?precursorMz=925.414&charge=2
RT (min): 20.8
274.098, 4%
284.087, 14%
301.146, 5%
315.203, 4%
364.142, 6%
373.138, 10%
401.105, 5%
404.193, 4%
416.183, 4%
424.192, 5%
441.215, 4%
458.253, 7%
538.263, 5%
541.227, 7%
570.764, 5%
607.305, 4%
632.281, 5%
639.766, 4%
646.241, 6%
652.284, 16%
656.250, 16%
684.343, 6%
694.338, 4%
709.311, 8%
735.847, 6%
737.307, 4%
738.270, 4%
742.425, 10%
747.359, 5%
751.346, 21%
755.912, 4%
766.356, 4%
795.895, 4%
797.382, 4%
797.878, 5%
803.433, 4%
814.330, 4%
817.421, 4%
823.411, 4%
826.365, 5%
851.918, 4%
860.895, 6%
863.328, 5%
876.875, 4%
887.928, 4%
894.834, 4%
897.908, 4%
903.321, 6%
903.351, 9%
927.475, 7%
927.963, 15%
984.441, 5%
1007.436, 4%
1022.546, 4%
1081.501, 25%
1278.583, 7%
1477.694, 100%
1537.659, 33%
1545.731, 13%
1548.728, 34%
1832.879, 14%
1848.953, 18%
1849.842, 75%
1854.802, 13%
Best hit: DGEAPADLPTMVDSFER
Match confidence: 0.90
Monoisotopic mass: 1848.8200 Da | Bonds covered: 7 of 16 | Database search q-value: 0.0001 | Species: Akkermansia muciniphila | Residues the ladder does not order: D1-E3, P5-A6, T10-D13, S14-R17
Ions assigned: 274.098 -> a3; 284.087 -> b3-H2O; 373.138 -> b4; 538.263 -> y4; 541.227 -> b6; 656.250 -> b7; 766.356 -> y14-NH3 2+; 984.441 -> y8; 1081.501 -> y9; 1477.694 -> y13; 1548.728 -> y14

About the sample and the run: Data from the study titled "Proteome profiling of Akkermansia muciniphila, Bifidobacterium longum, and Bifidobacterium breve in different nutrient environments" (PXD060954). Source species: Akkermansia muciniphila ATCC BAA-835. The sample: strain: ATCC BAA-835; treatment: monoculture; medium: BHI base medium; material: cell pellet; time: 24 h. Enzyme used for proteolysis: trypsin. Instrument = timsTOF Pro.